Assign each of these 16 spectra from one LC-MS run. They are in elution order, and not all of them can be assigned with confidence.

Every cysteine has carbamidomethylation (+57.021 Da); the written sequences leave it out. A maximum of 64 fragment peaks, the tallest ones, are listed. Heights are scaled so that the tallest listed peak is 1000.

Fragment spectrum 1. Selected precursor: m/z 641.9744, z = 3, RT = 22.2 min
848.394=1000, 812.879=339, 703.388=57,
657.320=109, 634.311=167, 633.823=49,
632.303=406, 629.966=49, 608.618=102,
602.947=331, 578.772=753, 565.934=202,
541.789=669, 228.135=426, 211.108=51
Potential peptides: {"VQASSHAESGHEGKQGASR selected as M+1": 0.60}
Peaks accounted for:
ion	m/z
b2-NH3	211.11
b2	228.14
y17+++	565.93
y18+++	608.62
y13++	657.32
y7	703.39
y16++	812.88
y17++	848.39

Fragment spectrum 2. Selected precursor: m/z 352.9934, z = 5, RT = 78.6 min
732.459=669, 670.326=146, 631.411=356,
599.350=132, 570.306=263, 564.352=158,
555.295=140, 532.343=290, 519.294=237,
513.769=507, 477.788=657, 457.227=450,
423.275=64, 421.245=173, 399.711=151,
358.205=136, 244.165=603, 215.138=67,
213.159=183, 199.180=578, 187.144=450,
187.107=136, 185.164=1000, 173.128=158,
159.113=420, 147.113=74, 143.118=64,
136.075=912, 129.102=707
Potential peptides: {"SVYTAVLIDKDHDRK selected as M+1": 0.99}
PTMs: none
Molecular formula: C77H126N22O25
Theoretical neutral mass: 1758.9264 Da
Matched intensity: 40%
Species: Pseudomonas putida
Peaks accounted for:
ion	m/z
y1-H2O	129.10
Imm-Y	136.08
y1	147.11
a2	159.11
b2	187.11
y6++	399.71
y7++	457.23
y8++	513.77
y4	555.30
y9++	570.31
y5	670.33

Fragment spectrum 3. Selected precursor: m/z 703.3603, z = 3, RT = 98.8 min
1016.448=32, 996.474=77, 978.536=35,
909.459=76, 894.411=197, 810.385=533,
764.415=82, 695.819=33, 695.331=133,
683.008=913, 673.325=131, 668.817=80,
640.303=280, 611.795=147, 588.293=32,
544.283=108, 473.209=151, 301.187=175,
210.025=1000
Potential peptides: {"HHEAIGQGDALNDVVLHPGK selected as M+1": 0.85}
PTMs: none
Molecular formula: C91H143N29O29
Theoretical neutral mass: 2106.0606 Da
Matched intensity: 10%
Species: Pseudomonas putida
Peaks accounted for:
ion	m/z
y3	301.19
b9++	473.21
b5	588.29
y9	978.54
b10	1016.45

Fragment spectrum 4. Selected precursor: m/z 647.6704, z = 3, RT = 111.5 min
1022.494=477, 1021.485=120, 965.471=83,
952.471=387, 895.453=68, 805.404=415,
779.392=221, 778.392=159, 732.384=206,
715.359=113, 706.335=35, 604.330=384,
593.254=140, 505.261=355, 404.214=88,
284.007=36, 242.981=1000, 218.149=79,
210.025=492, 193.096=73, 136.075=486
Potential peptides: {"VLKDEGYIAGYQVTADAK": 0.80, "VLKDEGYIAGYQVTGEAK": 0.10}
Peaks accounted for (first sequence):
ion	m/z
Imm-Y	136.08
y2	218.15
y4	404.21
y5	505.26
y6	604.33
y7-NH3	715.36
y7	732.38
b7	805.40
y8	895.45
y9	952.47

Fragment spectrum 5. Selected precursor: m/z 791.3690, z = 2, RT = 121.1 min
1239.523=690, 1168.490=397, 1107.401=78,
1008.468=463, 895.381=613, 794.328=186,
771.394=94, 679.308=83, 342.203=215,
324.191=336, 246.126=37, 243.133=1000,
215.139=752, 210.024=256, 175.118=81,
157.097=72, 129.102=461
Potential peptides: {"ELVACLTDACETAK selected as M+1": 0.99}
PTMs: only the fixed ones
Molecular formula: C64H109N17O25S2
Theoretical neutral mass: 1579.7222 Da
Matched intensity: 89%
Species: Pseudomonas putida
Peaks accounted for:
ion	m/z
y1-H2O	129.10
a2	215.14
b2	243.13
b3-H2O	324.19
b3	342.20
y6	679.31
y7	794.33
y8	895.38
y9	1008.47
y10	1168.49
y11	1239.52

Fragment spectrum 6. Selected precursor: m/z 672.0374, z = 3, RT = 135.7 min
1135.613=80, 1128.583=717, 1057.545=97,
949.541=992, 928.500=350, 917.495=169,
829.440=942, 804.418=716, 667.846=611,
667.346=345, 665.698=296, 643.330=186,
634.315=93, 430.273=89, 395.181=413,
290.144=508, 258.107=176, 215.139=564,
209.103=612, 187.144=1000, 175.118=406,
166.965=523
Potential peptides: {"EQLKVIQQELGLTKDDR selected as M+1": 0.90}
PTMs: none
Molecular formula: C86H149N25O30
Theoretical neutral mass: 2012.0902 Da
Matched intensity: 34%
Species: Pseudomonas putida
Peaks accounted for:
ion	m/z
y1	175.12
b2	258.11
y2	290.14
y5	634.32
prec-H2O+++	665.70
y7	804.42
y8	917.50
b8-H2O	949.54

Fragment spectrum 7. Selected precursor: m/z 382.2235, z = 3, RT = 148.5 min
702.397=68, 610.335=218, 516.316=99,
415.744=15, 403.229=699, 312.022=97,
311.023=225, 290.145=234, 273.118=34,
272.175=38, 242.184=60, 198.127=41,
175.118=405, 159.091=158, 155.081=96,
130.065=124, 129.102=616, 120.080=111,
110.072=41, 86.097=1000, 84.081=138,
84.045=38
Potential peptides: {"EALKWILDR selected as M+1": 0.99}
PTMs: none
Molecular formula: C53H86N14O14
Theoretical neutral mass: 1142.6448 Da
Matched intensity: 70%
Species: Pseudomonas putida
Peaks accounted for:
ion	m/z
Imm-E-H2O	84.05
Imm-K-NH3	84.08
Imm-L/I	86.10
Imm-W	159.09
y1	175.12
int. LK	242.18
y2-NH3	273.12
y2	290.15
y3	403.23
y6++	415.74
y4	516.32
b5-H2O	610.34
y5	702.40

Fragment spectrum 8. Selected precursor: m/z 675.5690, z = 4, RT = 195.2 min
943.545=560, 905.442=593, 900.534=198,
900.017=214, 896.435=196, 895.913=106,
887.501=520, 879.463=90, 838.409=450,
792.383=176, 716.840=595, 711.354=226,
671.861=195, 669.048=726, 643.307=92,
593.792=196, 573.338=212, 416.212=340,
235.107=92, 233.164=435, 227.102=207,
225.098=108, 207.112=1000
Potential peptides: {"SFFDAPEIDGSVFIDGDHGFKPGDK selected as M+2": 0.90}
PTMs: none
Molecular formula: C123H173N29O40
Theoretical neutral mass: 2696.2395 Da
Matched intensity: 36%
Species: Pseudomonas putida
Peaks accounted for:
ion	m/z
a2	207.11
b2	235.11
y4	416.21
y12++	643.31
y13++	716.84
y16++	838.41
y17++	895.91

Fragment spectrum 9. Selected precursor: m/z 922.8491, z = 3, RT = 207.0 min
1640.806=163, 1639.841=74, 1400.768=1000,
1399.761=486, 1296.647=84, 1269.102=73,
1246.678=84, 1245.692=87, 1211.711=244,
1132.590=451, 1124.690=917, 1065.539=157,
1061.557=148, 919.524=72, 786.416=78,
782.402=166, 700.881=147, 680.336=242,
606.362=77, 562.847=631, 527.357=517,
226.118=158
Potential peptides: {"LETADRYVLALGSYSPQMLKPLGIK selected as M+3": 0.90}
PTMs: none
Molecular formula: C126H207N31O36S
Theoretical neutral mass: 2762.5041 Da
Matched intensity: 55%
Species: Pseudomonas putida
Peaks accounted for:
ion	m/z
int. PQ	226.12
y5	527.36
y10++	562.85
y11++	606.36
b9	1061.56
y10	1124.69
b10	1132.59
y11	1211.71
b11	1245.69
b15	1639.84

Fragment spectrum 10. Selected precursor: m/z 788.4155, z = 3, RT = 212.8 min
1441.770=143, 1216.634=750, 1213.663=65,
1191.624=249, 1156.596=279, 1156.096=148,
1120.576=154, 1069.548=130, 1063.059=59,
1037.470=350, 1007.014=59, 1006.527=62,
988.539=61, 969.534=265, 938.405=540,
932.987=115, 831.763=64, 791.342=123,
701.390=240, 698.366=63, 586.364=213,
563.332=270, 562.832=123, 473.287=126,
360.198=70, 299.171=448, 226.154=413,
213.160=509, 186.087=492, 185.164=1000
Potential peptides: {"LLDYTLELTSELGVNDPTGLAK selected as M+1": 0.55, "KVSLELGGNAPFIVFDDADLDK": 0.15, "LLDYTLELTSELGVN[Deamidated]DPTGLAK": 0.05}
Peaks accounted for (first sequence):
ion	m/z
y6	586.36
y7	701.39
y12	1213.66

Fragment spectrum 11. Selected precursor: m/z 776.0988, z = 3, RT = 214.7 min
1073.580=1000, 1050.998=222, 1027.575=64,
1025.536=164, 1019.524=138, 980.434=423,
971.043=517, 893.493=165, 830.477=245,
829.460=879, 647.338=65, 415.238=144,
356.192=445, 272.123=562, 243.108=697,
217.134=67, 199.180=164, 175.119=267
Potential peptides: {"AAELGVSHVLFKPFPLMELAR selected as M+1": 0.90}
PTMs: none
Molecular formula: C109H173N27O27S
Theoretical neutral mass: 2324.2715 Da
Matched intensity: 55%
Species: Pseudomonas putida
Peaks accounted for:
ion	m/z
y1	175.12
b3	272.12
y7++	415.24
y7	829.46
y17++	971.04
y18++	1027.58
y9	1073.58

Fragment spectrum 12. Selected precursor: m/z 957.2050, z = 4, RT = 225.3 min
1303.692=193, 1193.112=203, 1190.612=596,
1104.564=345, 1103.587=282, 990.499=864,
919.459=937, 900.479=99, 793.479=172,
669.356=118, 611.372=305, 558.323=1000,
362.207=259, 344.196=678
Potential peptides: {"FTLLPVCCLGNCDKAPALMIDDDTFGDVQPAGVSK selected as M+1": 0.55}
Peaks accounted for:
ion	m/z
b3-H2O	344.20
b3	362.21
y6	558.32
y7-NH3	669.36
y9	900.48
b9	1104.56

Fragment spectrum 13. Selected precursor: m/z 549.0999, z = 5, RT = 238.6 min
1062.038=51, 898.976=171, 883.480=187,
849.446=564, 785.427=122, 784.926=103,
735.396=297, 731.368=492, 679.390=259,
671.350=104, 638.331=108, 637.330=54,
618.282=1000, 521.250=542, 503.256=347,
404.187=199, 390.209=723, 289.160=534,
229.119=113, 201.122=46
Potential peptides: {"VEKVTDILKEGQEVEVLVLDVDNR selected as M+2": 0.90}
PTMs: none
Molecular formula: C119H203N31O42
Theoretical neutral mass: 2738.4702 Da
Matched intensity: 66%
Species: Pseudomonas putida
Peaks accounted for:
ion	m/z
a2	201.12
b2	229.12
y2	289.16
y3	404.19
y4	503.26
y5	618.28
y6	731.37
b13++	735.40
b14++	784.93
b7	785.43
b15++	849.45
b16++	898.98

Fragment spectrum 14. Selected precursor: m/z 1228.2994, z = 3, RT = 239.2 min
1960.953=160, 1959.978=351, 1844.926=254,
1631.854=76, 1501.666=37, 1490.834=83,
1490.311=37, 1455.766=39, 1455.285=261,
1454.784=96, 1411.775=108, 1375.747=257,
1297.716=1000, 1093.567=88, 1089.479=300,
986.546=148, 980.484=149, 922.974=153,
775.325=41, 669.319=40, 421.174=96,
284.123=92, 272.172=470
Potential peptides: {"FSADPADASAGVPLVVLIN[Deamidated]GGSASASEIVAGALQDQKR": 0.60}
Peaks accounted for:
ion	m/z
int. ADP	284.12
b4	421.17
b8	775.33
y19++	922.97
y20++	980.48
y9	986.55
b12	1089.48
y22++	1093.57
y26++	1297.72
y28++	1375.75
y30++	1454.78
y30++ isotope	1455.29
y31++	1490.31
y34++	1631.85
y19	1844.93
y20	1959.98

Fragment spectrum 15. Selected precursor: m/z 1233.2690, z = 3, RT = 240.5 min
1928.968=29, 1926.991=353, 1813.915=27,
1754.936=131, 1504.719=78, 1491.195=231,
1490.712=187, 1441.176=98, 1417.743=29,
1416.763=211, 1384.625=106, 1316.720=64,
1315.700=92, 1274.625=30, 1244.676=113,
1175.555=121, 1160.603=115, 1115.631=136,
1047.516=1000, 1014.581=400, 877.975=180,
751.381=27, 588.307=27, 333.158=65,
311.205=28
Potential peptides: {"NAFVLSSAQAFNLDGSVNEQVDTQLPAQYANLDR selected as M+2": 0.50}
Peaks accounted for:
ion	m/z
b3	333.16
y5	588.31
y6	751.38
y9	1047.52
y10	1160.60
y13	1504.72

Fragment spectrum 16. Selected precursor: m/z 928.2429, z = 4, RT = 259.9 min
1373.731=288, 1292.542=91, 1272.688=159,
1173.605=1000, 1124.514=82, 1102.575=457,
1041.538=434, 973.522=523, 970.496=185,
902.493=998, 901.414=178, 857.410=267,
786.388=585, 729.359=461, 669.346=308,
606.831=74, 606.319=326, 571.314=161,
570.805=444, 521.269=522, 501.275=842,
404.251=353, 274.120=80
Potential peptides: {"MAALEGGVGALAVASGM[Oxidation]AAITYAIQTVAEAGDNIVSVAK selected as M+3": 0.90}
PTMs: oxidation on M17
Molecular formula: C160H268N42O54S2
Theoretical neutral mass: 3705.8957 Da
Matched intensity: 66%
Species: Pseudomonas putida
Peaks accounted for:
ion	m/z
b3	274.12
y4	404.25
b8	729.36
b9	786.39
b10	857.41
y9	902.49
b11	970.50
y10	973.52
b12	1041.54
y11	1102.58
y12	1173.61
y13	1272.69
y14	1373.73

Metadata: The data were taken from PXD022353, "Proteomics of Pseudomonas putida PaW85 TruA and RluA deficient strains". The sample was taken from Pseudomonas putida KT2440. Recorded for this sample: strain: PaW85 (KT2440 isogenic); material: whole cells; genotype: wild type; medium: M9 glucose + casamino acids; time: mid-log phase. Peptides were produced with trypsin as the protease. Instrument of acquisition: LTQ Orbitrap XL.